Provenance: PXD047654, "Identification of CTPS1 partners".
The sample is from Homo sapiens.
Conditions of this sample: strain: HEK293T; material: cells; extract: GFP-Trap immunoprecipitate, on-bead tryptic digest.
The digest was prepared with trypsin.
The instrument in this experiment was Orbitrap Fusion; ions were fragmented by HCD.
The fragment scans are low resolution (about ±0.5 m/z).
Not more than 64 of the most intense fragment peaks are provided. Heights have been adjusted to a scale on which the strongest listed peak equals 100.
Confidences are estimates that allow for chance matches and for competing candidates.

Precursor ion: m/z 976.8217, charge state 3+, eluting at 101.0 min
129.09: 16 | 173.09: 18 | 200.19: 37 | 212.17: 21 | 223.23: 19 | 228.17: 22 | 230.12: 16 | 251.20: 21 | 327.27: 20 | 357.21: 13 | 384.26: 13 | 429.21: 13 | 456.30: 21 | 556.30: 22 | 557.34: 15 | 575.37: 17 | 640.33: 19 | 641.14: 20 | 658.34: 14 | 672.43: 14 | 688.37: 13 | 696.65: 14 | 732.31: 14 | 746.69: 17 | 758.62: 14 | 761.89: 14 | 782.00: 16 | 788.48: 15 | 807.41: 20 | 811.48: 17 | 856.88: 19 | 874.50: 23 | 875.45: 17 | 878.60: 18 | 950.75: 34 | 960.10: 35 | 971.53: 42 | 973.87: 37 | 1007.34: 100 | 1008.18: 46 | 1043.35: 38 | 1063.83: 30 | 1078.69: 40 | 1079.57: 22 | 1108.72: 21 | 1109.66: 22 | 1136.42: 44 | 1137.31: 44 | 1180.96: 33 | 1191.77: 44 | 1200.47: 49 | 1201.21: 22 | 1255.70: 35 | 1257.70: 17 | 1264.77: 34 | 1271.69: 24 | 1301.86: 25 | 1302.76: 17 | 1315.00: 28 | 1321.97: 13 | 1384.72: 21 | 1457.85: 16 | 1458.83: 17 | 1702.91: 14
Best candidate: ATGATQQDANASSLLDIYSFWLNRSAK
Posterior probability: 0.99
Other candidates: -
Mods: none | Elemental formula: C128H198N36O43 | Calculated mass: 2927.4413 Da | Precursor mass error: +0.7 ppm | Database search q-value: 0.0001 | Organism: Homo sapiens | Neutral mass: 2927.443 Da
Peaks accounted for: y_1-H2O = 129.09, b_2 = 173.09, y_2-H2O = 200.19, b_3-H2O = 212.17, b_3 = 230.12, b_5-H2O = 384.26, y_5 = 575.37, b_7-H2O = 640.33, b_7-NH3 = 641.14, b_7 = 658.34, y_6 = 688.37, y_13++ = 807.41, y_7 = 874.50, y_16++ = 950.75, y_18++ = 1043.35, y_19++ = 1078.69, y_9 = 1108.72, y_20++ = 1136.42, y_21++ = 1200.47, y_10 = 1271.69, y_23++ = 1315.00, y_11 = 1384.72